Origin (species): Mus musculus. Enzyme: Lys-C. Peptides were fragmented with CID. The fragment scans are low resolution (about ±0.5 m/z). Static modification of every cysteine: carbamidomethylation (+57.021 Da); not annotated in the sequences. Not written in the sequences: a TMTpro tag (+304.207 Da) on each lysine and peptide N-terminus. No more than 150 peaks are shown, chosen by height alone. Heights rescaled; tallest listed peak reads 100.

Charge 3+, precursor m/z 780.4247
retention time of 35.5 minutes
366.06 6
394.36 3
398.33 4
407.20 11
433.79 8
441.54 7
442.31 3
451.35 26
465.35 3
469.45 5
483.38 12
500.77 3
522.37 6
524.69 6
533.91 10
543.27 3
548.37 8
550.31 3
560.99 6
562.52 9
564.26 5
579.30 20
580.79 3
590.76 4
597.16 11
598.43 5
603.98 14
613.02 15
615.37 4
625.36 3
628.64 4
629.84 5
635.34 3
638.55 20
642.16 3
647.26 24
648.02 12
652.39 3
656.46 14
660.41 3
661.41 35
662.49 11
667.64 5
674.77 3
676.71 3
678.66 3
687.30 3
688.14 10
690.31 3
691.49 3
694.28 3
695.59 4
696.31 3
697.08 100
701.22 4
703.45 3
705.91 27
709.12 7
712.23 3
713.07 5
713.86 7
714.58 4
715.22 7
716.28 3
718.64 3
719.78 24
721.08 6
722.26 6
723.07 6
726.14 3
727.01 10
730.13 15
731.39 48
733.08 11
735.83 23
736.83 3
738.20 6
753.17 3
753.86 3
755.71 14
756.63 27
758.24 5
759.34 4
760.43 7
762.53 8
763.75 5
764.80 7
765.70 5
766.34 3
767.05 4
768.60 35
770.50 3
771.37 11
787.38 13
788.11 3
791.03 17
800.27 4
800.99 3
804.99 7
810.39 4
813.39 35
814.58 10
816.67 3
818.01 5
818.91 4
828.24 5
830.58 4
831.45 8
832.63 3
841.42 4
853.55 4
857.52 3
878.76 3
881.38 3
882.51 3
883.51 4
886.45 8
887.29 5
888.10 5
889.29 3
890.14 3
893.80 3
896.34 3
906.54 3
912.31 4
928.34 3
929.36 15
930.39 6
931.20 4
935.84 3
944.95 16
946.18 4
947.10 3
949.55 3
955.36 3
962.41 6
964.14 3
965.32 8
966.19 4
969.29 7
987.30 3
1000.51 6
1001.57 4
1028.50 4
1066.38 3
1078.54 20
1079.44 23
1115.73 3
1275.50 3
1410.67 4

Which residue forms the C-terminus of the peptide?
K, that is, lysine.

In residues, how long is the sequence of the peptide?
17 residues long.

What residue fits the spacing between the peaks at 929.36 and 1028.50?
The peaks are 99.14 apart, matching valine (V) with residue mass 99.07.

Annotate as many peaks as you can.
451.35 = y1; 483.38 = b7 2+; 533.91 = b8 2+; 562.52 = b9 2+; 603.98 = b10-H2O 2+; 613.02 = b10 2+; 656.46 = b11 2+; 661.41 = y3; 662.49 = y3 iso1; 688.14 = y10 2+; 697.08 = b12-H2O 2+; 705.91 = b12 2+; 756.63 = b13 2+; 791.03 = b14-H3PO4 2+; 929.36 = y5; 930.39 = y5 iso1; 944.95 = b16 2+; 1028.50 = y6; 1410.67 = b12

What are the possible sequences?
HGPAQAVTGTSVTS(ph)PIK (confident)

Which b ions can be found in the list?
b7, b8, b9, b10, b11, b12, b13 and b16.

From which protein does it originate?
Cyclin-T2 (Ccnt2, Q7TQK0), residues 464 to 480.